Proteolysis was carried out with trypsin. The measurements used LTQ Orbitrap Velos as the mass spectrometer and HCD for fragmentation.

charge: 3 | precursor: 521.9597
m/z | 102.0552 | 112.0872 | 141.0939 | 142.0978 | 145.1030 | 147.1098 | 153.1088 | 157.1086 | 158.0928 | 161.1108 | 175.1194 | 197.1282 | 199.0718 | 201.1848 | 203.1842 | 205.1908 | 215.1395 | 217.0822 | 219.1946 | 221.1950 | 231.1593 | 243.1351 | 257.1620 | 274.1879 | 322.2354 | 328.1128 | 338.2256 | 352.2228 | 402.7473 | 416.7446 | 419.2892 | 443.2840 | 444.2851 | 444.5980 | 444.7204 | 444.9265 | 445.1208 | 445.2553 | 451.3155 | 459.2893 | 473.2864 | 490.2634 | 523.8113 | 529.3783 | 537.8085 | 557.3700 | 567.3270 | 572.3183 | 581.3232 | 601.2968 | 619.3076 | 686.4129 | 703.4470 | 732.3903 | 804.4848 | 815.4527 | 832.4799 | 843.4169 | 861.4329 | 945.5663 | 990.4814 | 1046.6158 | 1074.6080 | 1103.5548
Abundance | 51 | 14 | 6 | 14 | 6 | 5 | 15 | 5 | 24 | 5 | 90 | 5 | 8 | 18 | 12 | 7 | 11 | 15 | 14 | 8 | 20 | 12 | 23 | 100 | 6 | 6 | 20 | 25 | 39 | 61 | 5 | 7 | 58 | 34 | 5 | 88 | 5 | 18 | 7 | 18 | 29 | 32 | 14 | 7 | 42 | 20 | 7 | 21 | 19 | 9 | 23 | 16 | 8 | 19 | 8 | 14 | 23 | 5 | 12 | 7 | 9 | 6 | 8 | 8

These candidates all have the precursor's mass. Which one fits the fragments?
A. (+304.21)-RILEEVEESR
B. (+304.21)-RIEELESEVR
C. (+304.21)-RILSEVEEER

Result: B, (+304.21)-RIEELESEVR.

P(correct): 99%
Fragment ions: 102.0552 [Imm-E], 112.0872 [Imm-R-17], 157.1086 [y1-18], 158.0928 [y1-17], 175.1194 [y1], 199.0718 [ES-18 internal], 215.1395 [IE-28 internal], 217.0822 [ES internal], 231.1593 [b1(2+)], 243.1351 [IE internal], 257.1620 [y2-17], 274.1879 [y2], 352.2228 [b3(2+)], 416.7446 [b4(2+)], 473.2864 [b5(2+)], 490.2634 [y4], 537.8085 [b6(2+)], 557.3700 [b2-17], 572.3183 [b7-18(2+)], 581.3232 [b7(2+)], 601.2968 [y5-18], 619.3076 [y5], 686.4129 [b3-17], 703.4470 [b3], 732.3903 [y6], 804.4848 [a4], 815.4527 [b4-17], 832.4799 [b4], 843.4169 [y7-18], 861.4329 [y7], 945.5663 [b5], 990.4814 [y8], 1046.6158 [a6], 1074.6080 [b6], 1103.5548 [y9]